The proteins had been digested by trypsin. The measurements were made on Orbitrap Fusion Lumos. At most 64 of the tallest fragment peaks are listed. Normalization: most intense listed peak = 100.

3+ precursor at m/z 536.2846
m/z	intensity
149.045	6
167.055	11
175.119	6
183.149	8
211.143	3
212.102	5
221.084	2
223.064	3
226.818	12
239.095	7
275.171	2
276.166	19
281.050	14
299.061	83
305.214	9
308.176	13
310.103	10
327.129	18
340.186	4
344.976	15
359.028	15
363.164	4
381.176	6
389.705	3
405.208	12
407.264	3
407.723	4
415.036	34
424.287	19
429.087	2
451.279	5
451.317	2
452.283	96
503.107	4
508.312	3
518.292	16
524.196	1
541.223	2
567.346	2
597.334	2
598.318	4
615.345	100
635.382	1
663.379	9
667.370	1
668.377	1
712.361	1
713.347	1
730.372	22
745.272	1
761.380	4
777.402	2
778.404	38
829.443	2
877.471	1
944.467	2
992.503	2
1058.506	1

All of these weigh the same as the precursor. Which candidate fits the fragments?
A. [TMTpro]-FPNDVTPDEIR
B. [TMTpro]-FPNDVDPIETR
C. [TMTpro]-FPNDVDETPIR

B. Series b and y, matched ions: 9 for A, 15 for B and 12 for C.

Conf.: 0.99
Labelled peaks: 615.345 y5, 452.283 b1, 778.404 b4, 730.372 y6, 276.166 y2, 424.287 a1, 327.129 int. PND, 518.292 y4, 308.176 y5^2, 405.208 y3, 663.379 b3, 305.214 intact tag, 183.149 int. PI-28, 175.119 y1, 212.102 int. PN, 340.186 int. PIE, 598.318 y5-17, 761.380 b4-17, 211.143 int. PI, 597.334 y5-18, 944.467 y8, 829.443 y7, 992.503 b6, 541.223 int. PNDVD, 713.347 y6-17, 1058.506 y9, 877.471 b5, 712.361 y6-18, 635.382 a3